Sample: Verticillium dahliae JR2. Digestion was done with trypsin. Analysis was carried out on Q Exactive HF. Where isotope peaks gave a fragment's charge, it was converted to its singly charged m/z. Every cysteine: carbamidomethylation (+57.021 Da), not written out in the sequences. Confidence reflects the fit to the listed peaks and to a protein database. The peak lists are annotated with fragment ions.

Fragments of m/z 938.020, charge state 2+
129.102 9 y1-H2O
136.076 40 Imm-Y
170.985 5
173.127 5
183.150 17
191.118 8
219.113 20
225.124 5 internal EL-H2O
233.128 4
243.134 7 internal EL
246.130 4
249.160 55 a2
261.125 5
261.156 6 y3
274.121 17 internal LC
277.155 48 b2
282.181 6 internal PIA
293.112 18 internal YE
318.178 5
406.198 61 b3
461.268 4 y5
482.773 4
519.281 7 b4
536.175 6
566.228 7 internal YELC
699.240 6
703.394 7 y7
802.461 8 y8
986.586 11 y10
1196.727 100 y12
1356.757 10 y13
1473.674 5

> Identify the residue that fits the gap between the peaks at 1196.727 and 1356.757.
The gap is 160.030, which matches cysteine (C) with carbamidomethylation, residue mass 160.031.

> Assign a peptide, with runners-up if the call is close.
LYELCPIALVLETVGGK (confidence 99%)

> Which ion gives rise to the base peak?
The ion observed at m/z 1196.727 is y12. It represents the last 12 residues (PIALVLETVGGK), charge 1+.